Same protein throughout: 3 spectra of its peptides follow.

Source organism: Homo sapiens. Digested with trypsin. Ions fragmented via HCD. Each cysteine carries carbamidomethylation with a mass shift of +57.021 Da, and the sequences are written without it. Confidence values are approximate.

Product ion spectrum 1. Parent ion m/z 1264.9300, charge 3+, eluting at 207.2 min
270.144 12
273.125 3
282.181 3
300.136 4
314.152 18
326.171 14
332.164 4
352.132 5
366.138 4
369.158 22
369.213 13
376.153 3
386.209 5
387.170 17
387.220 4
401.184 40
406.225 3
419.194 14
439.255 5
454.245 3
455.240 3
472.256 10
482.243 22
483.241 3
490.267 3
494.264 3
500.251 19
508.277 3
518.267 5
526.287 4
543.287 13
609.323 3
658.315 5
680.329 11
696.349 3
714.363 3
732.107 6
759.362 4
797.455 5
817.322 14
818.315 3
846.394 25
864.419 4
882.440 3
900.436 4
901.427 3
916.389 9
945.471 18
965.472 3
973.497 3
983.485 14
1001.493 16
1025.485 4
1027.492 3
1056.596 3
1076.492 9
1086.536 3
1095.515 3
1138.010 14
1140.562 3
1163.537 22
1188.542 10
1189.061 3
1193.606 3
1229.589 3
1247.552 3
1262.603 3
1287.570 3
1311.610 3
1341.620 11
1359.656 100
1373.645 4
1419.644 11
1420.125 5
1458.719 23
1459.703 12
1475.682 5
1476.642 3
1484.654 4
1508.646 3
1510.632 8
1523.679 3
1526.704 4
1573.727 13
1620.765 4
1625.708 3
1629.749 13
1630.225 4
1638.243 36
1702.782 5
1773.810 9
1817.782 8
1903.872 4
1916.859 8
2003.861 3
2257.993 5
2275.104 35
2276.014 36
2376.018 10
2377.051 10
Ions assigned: 406.225 -> y4, 543.287 -> y5 +H, 658.315 -> y6 +D, 759.362 -> y7 +T, 846.394 -> y8 +S, 945.471 -> y9 +V, 1076.492 -> y10 +M, 1163.537 -> y11 +S, 1262.603 -> y12 +V, 1359.656 -> y13 +P, 680.329 -> y13^2+, 1458.719 -> y14 +V, 1573.727 -> y15 +D, 1702.782 -> y16 +E, 1773.810 -> y17 +A, 1138.010 -> y22^2+, 1188.542 -> y23^2+ +T, 1475.682 -> y28^2+, 1638.243 -> y31^2+ +PDI, 332.164 -> b3 +MSI, 419.194 -> b4 +S, 518.267 -> b5 +V, 1341.620 -> y13-18, 2257.993 -> y22-17, 1629.749 -> y31-17^2+, 314.152 -> b3-18, 401.184 -> b4-18, 500.251 -> b5-18, 490.267 -> a5, 326.171 -> internal-PDI, 387.220 -> internal-SISV, 439.255 -> internal-PDIL, 526.287 -> internal-PDILS
Interpretation: MSISVPDILSTSWTPSSTEAEDVPVSMVSTDHASTK
Chance of being right: 0.99

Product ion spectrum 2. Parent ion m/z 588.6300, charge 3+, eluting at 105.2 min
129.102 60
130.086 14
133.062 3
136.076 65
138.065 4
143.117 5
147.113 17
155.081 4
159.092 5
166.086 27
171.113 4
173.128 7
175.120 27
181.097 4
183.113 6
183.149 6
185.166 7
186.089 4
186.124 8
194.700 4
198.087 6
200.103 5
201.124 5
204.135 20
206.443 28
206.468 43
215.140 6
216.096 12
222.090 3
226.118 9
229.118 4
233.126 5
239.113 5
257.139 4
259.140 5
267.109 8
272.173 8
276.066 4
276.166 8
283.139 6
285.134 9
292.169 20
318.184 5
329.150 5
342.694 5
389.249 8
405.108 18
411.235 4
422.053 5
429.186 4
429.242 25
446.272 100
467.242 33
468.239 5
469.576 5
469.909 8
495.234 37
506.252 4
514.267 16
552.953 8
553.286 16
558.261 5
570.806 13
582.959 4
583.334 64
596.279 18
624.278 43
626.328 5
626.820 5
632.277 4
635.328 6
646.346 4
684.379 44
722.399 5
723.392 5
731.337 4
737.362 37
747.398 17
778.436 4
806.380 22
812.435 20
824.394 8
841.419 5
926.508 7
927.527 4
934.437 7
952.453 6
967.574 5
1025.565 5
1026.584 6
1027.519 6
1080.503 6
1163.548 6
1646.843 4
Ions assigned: 175.120 -> y1 +R, 276.166 -> y2 +T, 389.249 -> y3 +I, 446.272 -> y4 +G, 583.334 -> y5 +H, 292.169 -> y5^2+, 684.379 -> y6 +T, 342.694 -> y6^2+, 812.435 -> y7 +Q, 1027.519 -> y9 +SQ, 514.267 -> y9^2+, 570.806 -> y10^2+ +L, 635.328 -> y11^2+ +E, 469.576 -> y12^3+ +H, 495.234 -> b4, 624.278 -> b5 +E, 737.362 -> b6 +L, 824.394 -> b7 +S, 952.453 -> b8 +Q, 1080.503 -> b9 +Q, 259.140 -> y2-17, 186.124 -> y3-18^2+, 429.242 -> y4-17, 626.328 -> y11-18^2+, 626.820 -> y11-17^2+, 239.113 -> b4-18^2+, 806.380 -> b7-18, 934.437 -> b8-18, 1163.548 -> b10-18, 183.113 -> a2, 467.242 -> a4, 596.279 -> a5, 582.959 -> precursor-17^3+, 143.117 -> internal-GI-28, 171.113 -> internal-GI, 173.128 -> internal-LS-28, 198.087 -> internal-SQ-18, 201.124 -> internal-LS, 215.140 -> internal-IT, 216.096 -> internal-SQ, 257.139 -> internal-FH-28, 267.109 -> internal-HE, 285.134 -> internal-FH, 469.909 -> y12^3+ isotope
Interpretation: (pyro)-QVFHELSQQTHGITR
Chance of being right: 0.99

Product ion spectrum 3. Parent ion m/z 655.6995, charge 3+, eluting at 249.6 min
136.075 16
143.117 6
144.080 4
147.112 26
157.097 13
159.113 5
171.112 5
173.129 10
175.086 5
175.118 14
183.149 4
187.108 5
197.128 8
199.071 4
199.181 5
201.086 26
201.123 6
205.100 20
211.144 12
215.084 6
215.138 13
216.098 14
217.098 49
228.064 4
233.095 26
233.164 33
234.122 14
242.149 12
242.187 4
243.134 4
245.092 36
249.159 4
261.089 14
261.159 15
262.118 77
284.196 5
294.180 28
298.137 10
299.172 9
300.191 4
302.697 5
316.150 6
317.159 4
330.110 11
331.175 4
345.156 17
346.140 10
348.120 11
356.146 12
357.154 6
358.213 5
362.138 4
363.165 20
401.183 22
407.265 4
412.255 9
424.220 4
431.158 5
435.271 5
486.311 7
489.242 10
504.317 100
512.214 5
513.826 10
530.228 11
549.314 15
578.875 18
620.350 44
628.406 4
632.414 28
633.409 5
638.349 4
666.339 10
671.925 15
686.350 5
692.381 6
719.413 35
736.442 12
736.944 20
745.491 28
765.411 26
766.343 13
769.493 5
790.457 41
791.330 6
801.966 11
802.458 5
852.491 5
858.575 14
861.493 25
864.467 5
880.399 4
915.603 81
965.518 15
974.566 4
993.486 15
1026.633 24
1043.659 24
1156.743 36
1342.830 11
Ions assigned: 147.112 -> y1 +K, 294.180 -> y2 +F, 407.265 -> y3 +L, 504.317 -> y4 +P, 632.414 -> y5 +K, 745.491 -> y6 +L, 858.575 -> y7 +L, 915.603 -> y8 +G, 1043.659 -> y9 +Q, 1156.743 -> y10 +L, 578.875 -> y10^2+, 628.406 -> y11^2+ +V, 671.925 -> y12^2+ +S, 736.442 -> y13^2+ +E, 801.966 -> y14^2+ +M, 852.491 -> y15^2+ +T, 262.118 -> b2 +FN, 363.165 -> b3 +T, 1026.633 -> y9-17, 245.092 -> b2-17, 345.156 -> b3-18, 346.140 -> b3-17, 791.330 -> b7-18, 234.122 -> a2, 143.117 -> internal-GL-28, 159.113 -> internal-SV-28, 171.112 -> internal-GL, 183.149 -> internal-PL-28, 187.108 -> internal-SV, 205.100 -> internal-TM-28, 211.144 -> internal-PL, 215.084 -> internal-TM-18, 216.098 -> internal-NT, 233.095 -> internal-TM, 233.164 -> internal-LF-28, 242.149 -> internal-LQ, 242.187 -> internal-LK, 261.089 -> internal-ME, 261.159 -> internal-LF, 284.196 -> internal-GLL, 298.137 -> internal-ESV-18, 299.172 -> internal-LQG, 300.191 -> internal-SVL, 316.150 -> internal-ESV, 330.110 -> internal-MES-18, 348.120 -> internal-MES, 358.213 -> internal-PLF, 362.138 -> internal-TME, 412.255 -> internal-LQGL, 736.944 -> y13^2+ isotope
Interpretation: FNTMESVLQGLLKPLFK
Chance of being right: 0.99

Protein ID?
Mucin-16 (MUC16, Q8WXI7).